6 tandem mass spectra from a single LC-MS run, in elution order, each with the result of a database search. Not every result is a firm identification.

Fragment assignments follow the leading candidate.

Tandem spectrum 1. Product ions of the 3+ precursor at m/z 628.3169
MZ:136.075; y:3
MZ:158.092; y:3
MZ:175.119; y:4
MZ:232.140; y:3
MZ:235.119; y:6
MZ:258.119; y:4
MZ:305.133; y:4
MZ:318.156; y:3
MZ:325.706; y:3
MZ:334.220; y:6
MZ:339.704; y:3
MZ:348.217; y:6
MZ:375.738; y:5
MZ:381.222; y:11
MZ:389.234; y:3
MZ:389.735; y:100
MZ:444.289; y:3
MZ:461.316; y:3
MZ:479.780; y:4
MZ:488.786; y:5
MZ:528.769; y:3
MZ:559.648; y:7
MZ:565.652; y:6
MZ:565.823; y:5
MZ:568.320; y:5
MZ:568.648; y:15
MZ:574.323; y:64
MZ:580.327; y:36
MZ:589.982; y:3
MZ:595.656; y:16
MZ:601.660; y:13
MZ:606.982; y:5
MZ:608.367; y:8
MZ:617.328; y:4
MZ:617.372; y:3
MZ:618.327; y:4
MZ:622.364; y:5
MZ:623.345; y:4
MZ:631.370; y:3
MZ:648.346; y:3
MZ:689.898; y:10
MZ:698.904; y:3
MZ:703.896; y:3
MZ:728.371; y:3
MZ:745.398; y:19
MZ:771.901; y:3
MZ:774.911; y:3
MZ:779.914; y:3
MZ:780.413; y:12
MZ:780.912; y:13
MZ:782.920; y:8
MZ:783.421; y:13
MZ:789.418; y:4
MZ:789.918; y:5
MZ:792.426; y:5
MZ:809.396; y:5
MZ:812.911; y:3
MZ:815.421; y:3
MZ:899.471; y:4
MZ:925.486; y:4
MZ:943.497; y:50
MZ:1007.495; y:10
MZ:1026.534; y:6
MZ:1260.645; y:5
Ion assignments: 175.119 -> y1; 232.140 -> y2; 809.396 -> y7; 1007.495 -> y9; 461.316 -> b1; 348.217 -> b3^2; 158.092 -> y1-17; 648.346 -> y6-64; 745.398 -> y7-64; 943.497 -> y9-64; 339.704 -> b3-17^2; 389.735 -> b4-98^2; 488.786 -> b6-98^2; 528.769 -> b6-18^2; 565.823 -> b8-98^2; 622.364 -> b9-98^2; 703.896 -> b10-98^2; 595.656 -> precursor-98^3; 606.982 -> precursor-64^3; 136.075 -> imm(Y)
ID: [+304.2071]-RPHT[+79.9663]PTPGIYM[+15.9949]GR (99%)

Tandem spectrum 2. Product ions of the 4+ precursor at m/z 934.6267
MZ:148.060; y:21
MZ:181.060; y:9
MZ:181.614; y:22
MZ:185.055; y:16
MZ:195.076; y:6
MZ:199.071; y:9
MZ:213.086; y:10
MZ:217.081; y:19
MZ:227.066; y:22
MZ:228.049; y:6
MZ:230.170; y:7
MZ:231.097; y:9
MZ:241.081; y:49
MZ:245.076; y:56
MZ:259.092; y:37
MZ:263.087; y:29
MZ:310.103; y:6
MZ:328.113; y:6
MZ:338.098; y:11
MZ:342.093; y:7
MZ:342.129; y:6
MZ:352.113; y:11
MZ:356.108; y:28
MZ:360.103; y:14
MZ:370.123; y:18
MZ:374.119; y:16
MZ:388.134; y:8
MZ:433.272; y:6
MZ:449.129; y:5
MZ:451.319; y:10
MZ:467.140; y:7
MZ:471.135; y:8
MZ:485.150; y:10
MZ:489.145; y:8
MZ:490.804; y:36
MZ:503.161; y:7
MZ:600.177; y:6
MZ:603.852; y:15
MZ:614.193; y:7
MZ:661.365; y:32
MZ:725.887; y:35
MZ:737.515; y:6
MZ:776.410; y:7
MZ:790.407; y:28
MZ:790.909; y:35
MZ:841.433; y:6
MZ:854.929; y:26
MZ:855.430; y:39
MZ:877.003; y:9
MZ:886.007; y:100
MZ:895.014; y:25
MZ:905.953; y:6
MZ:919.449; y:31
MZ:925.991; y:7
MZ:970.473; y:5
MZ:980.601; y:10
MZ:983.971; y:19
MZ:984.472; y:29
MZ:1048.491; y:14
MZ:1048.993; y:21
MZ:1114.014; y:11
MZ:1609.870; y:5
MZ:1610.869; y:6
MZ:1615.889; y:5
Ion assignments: 148.060 -> y1; 263.087 -> y2; 737.515 -> b1; 980.601 -> b3; 490.804 -> b3^2; 603.852 -> b5^2; 661.365 -> b6^2; 725.887 -> b7^2; 790.407 -> b8^2; 854.929 -> b9^2; 919.449 -> b10^2; 983.971 -> b11^2; 1048.491 -> b12^2; 245.076 -> y2-18; 374.119 -> y3-18; 489.145 -> y4-18; 342.093 -> internal DED-18; 342.129 -> internal PED; 360.103 -> internal DED; 370.123 -> internal EEE-18; 388.134 -> internal EEE; 503.161 -> internal EDEE; 790.909 -> b8^2 isotope; 855.430 -> b9^2 isotope; 984.472 -> b11^2 isotope; 1048.993 -> b12^2 isotope
ID: [+304.2071]-K[+304.2071]NEPEDEEEEEEEEDEDEEEEDEDE (99%)

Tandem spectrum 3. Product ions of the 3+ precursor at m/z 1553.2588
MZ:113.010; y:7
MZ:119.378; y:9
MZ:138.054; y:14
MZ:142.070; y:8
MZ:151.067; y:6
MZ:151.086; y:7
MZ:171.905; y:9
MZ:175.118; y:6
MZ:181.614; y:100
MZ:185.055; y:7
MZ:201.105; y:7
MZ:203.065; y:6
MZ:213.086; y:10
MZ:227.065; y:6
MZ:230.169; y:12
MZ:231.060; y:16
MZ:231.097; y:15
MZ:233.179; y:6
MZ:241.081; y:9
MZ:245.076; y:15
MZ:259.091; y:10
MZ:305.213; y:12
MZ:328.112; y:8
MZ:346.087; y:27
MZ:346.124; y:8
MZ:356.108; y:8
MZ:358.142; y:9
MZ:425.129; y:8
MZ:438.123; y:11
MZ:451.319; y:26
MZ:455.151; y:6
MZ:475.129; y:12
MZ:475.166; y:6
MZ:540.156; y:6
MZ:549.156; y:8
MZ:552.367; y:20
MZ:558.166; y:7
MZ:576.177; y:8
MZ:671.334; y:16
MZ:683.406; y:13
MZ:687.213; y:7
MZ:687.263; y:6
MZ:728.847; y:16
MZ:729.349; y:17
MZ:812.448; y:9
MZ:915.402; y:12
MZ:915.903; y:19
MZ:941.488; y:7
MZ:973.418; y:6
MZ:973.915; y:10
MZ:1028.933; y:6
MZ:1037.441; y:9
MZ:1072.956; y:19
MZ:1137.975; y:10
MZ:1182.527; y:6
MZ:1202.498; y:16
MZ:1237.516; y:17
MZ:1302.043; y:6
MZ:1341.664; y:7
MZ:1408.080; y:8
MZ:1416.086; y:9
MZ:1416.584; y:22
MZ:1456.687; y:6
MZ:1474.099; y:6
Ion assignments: 451.319 -> y1; 552.367 -> y2; 683.406 -> y3; 812.448 -> y4; 941.488 -> y5; 1341.664 -> y8; 671.334 -> y8^2; 1456.687 -> y9; 728.847 -> y9^2; 915.402 -> y12^2; 1037.441 -> y14^2; 1072.956 -> y15^2; 1237.516 -> y18^2; 1302.043 -> y19^2; 1416.086 -> y21^2; 231.060 -> b2; 346.087 -> b3; 475.129 -> b4; 576.177 -> b5; 1028.933 -> y14-17^2; 558.166 -> b5-18; 687.213 -> b6-18; 203.065 -> a2; 328.112 -> internal DET-18; 346.124 -> internal DET; 358.142 -> internal PME; 475.166 -> internal DETE; 687.263 -> internal PMEAEE; 305.213 -> cleaved tag; 729.349 -> y9^2 isotope; 915.903 -> y12^2 isotope; 1416.584 -> y21^2 isotope
ID: DDDETEEDNNQDEYDPMEAEEAEDEEDDRDEEEMTK[+304.2071] (90%)

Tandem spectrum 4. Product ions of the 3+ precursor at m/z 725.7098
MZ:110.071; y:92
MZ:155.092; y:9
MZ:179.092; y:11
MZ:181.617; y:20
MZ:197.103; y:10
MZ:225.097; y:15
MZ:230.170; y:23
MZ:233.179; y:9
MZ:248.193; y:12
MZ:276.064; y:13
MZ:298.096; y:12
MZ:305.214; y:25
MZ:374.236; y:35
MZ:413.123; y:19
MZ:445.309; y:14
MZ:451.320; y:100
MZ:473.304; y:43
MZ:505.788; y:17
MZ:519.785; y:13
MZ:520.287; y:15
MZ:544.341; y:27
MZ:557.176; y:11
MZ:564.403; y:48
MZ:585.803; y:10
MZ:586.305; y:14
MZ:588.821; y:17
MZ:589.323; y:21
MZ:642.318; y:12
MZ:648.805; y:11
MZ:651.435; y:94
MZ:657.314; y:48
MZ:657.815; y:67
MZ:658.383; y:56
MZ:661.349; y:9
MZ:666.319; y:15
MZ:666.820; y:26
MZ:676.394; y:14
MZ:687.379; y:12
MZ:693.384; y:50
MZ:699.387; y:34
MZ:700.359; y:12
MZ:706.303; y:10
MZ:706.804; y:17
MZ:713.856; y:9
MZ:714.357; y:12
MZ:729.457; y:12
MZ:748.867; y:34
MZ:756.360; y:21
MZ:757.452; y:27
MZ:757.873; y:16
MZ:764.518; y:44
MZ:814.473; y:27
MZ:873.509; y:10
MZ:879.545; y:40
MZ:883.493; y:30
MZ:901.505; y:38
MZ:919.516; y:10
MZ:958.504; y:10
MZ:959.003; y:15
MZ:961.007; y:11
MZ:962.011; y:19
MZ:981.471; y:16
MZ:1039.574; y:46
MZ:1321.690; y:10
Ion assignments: 451.320 -> y1; 564.403 -> y2; 651.435 -> y3; 764.518 -> y4; 879.545 -> y5; 1039.574 -> y6; 520.287 -> y6^2; 588.821 -> y7^2; 642.318 -> b3; 756.360 -> b4; 706.303 -> b10^2; 473.304 -> b2-98; 544.341 -> b3-98; 658.383 -> b4-98; 757.452 -> b5-98; 814.473 -> b6-98; 901.505 -> b7-98; 981.471 -> b7-18; 519.785 -> b8-98^2; 657.314 -> b10-98^2; 713.856 -> b11-98^2; 197.103 -> internal SH-28; 225.097 -> internal SH; 276.064 -> internal C[+57.0215]D; 298.096 -> internal HC[+57.0215]; 413.123 -> internal HC[+57.0215]D; 110.071 -> imm(H); 305.214 -> cleaved tag; 589.323 -> y7^2 isotope; 657.815 -> b10-98^2 isotope; 714.357 -> b11-98^2 isotope
ID: [+304.2071]-S[+79.9663]VANVGSHC[+57.0215]DLSLK[+304.2071] (99%)

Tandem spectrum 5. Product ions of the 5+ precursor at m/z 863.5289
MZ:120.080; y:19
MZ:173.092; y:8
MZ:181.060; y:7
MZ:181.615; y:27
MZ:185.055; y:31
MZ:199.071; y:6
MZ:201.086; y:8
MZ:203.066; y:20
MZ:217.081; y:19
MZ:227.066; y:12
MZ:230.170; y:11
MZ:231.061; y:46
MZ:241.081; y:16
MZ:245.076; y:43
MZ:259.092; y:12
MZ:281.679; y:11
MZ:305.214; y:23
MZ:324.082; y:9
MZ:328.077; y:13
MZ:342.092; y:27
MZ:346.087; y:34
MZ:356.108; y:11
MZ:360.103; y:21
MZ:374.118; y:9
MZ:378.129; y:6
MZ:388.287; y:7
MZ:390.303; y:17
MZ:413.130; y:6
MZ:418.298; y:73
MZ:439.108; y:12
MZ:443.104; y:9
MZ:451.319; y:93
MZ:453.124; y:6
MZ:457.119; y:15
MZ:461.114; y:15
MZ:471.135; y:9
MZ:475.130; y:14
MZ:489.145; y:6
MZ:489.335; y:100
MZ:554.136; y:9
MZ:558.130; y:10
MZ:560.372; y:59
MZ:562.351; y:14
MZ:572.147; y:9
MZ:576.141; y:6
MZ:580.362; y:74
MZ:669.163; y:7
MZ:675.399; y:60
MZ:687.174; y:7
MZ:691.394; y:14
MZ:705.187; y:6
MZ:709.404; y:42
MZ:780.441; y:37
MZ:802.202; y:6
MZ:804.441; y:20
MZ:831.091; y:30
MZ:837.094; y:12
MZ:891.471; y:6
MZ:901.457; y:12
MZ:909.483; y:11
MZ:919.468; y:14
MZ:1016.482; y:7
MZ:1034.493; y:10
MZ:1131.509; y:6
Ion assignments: no assignments
ID: no reliable match

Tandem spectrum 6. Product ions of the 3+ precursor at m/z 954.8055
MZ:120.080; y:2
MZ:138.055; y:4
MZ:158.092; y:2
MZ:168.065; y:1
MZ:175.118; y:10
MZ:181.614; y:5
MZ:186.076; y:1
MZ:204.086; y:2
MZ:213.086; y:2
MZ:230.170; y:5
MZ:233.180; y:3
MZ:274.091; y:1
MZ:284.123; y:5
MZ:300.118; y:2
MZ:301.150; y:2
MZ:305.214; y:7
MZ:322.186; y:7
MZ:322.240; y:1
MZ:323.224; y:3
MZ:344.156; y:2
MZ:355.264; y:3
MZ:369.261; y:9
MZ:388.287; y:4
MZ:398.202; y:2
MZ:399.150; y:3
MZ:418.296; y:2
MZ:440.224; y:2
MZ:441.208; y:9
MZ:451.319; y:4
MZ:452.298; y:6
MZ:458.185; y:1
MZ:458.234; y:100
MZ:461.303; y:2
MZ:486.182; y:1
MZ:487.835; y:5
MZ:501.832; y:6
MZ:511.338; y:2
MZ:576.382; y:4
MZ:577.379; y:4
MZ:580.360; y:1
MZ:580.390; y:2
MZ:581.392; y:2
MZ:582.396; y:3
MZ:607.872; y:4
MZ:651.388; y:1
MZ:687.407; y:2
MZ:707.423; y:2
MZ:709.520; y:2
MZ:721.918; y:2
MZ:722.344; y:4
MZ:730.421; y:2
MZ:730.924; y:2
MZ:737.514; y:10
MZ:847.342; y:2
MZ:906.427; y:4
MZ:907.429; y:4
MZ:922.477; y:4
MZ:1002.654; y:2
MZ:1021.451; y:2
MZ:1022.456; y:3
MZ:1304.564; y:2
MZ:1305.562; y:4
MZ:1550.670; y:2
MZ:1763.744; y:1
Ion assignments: 175.118 -> y1; 458.234 -> y4; 906.427 -> y8; 1021.451 -> y9; 1304.564 -> y12; 737.514 -> b1; 369.261 -> b1^2; 158.092 -> y1-17; 344.156 -> y3-17; 440.224 -> y4-18; 441.208 -> y4-17; 452.298 -> b3-98^2; 1002.654 -> b4-98; 501.832 -> b4-98^2; 607.872 -> b6-98^2; 651.388 -> b7-98^2; 730.421 -> b9-98^2; 709.520 -> a1; 213.086 -> internal PD; 284.123 -> internal PAD; 300.118 -> internal PDS; 399.150 -> internal PADD; 458.185 -> internal PDSAS; 486.182 -> internal PADDS; 120.080 -> imm(F); 305.214 -> cleaved tag; 730.924 -> b9-98^2 isotope; 907.429 -> y8 isotope; 1022.456 -> y9 isotope; 1305.562 -> y12 isotope
ID: [+304.2071]-K[+304.2071]PS[+79.9663]VPDSASPADDSFVDPGER as its M+1 isotope (95%)

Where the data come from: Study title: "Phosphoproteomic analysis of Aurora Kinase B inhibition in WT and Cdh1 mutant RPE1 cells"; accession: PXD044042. organism=Homo sapiens. The sample: strain: RPE1; material: cells; tmt mix: wild type and Cdh1 mutant, barasertib and untreated. The enzyme used for digestion was trypsin. Which instrument and fragmentation? Orbitrap Eclipse and HCD.